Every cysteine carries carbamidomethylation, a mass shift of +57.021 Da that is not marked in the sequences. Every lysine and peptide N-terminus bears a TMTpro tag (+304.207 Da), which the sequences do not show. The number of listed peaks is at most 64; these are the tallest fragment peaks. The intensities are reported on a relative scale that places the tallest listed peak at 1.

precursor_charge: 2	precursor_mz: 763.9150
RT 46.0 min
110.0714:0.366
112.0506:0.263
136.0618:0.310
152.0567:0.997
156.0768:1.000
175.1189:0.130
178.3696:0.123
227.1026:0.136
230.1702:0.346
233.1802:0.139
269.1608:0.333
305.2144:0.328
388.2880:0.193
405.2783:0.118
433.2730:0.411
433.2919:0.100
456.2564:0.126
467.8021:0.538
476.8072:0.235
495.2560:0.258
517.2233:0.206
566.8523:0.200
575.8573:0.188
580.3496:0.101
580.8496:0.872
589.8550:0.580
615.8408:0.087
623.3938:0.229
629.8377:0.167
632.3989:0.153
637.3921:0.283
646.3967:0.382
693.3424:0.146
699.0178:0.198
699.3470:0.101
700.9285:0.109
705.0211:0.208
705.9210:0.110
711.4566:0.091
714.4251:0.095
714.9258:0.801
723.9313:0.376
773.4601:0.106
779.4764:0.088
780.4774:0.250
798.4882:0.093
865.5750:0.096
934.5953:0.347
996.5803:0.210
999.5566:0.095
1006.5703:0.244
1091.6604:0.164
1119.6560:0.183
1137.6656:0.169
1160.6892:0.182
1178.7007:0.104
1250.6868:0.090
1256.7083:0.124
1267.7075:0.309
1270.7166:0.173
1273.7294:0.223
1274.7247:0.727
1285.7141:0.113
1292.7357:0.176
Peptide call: QKS[Phospho]PEIH - confident
Modified residues: phosphorylation on S3; Chemical formula: C52[13C]14H110N13[15N]4O21P; Monoisotopic mass: 1525.8151 Da; Precursor mass error: +0.2 ppm; Explained intensity: 35%; Bond coverage: 5 of 6; Source protein: Bcl-2-associated transcription factor 1 (Bclaf1, Q8K019); Species: Mus musculus; Measured neutral mass: 1525.815 Da; Termini: one end was not made by the enzyme; Order taken from the database: P4-E5
Ions assigned:
* 156.0768 = y1
* 269.1608 = y2
* 495.2560 = y4
* 433.2730 = b1
* 865.5750 = b2
* 629.8377 = b5^2
* 996.5803 = y6-H3PO4
* 934.5953 = b3-H3PO4
* 1160.6892 = b5-H3PO4
* 580.8496 = b5-H3PO4^2
* 637.3921 = b6-H3PO4^2
* 405.2783 = a1
* 714.9258 = precursor-H3PO4^2
* 110.0714 = imm(H)
* 305.2144 = tag ion

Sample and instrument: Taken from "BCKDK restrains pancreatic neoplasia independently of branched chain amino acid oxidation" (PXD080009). Sample species: Mus musculus. Sample conditions: material: pancreas tissue; extract: phosphopeptide enrichment (Fe-NTA). Cleavage enzyme: trypsin. Fragmentation: HCD; instrument: Orbitrap Fusion Lumos.